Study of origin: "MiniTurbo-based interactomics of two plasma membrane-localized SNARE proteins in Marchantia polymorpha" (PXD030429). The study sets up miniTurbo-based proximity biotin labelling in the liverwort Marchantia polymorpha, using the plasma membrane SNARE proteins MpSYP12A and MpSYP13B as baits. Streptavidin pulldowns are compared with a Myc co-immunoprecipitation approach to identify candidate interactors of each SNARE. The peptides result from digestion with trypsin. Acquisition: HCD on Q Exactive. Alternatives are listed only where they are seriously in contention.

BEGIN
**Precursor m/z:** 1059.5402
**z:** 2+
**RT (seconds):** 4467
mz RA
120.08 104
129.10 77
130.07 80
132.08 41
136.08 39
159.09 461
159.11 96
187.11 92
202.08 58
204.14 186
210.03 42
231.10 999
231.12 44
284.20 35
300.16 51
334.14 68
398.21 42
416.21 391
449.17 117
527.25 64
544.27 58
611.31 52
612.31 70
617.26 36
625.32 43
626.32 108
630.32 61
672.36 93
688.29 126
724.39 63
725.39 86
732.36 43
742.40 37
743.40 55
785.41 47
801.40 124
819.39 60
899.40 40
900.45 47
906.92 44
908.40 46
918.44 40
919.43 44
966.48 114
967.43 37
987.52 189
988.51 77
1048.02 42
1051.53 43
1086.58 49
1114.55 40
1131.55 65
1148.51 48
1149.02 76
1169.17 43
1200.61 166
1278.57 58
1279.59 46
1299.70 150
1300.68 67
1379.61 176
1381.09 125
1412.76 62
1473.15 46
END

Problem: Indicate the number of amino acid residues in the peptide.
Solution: Its length is 20 residues.

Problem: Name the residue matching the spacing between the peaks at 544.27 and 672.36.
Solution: It works out to 128.09, which fits lysine (K) (residue mass 128.09).

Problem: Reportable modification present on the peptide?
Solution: No, none.

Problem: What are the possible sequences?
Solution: SVFGEDALVNVSVEKQPDGK
Probability correct: 99%

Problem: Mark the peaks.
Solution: {"immonium F": 120.08, "y1-H2O": 129.10, "a2": 159.11, "b2": 187.11, "y2": 204.14, "internal ALV": 284.20, "internal FGE": 334.14, "y4-H2O": 398.21, "y4": 416.21, "internal FGED": 449.17, "y5-NH3": 527.25, "y5": 544.27, "b6-H2O": 617.26, "y6": 672.36, "b7-H2O": 688.29, "y14^2": 742.40, "y7": 801.40, "b8": 819.39, "b17^2": 900.45, "b9": 918.44, "y18^2": 966.48, "y9": 987.52, "y10": 1086.58, "b11-NH3": 1114.55, "b11": 1131.55, "y11": 1200.61, "y12": 1299.70, "y13": 1412.76}

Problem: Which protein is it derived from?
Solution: Coatomer subunit beta (AXG93_369s1130, A0A176VSJ2), residues 906 to 925.

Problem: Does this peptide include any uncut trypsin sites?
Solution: n = 1; after K15.

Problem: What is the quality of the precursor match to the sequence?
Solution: Using the theoretical m/z of 1059.5393, one obtains an error of +0.8 ppm.

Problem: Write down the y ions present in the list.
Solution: y2, y4, y5, y6, y7, y9, y10, y11, y12, y13, y14 and y18.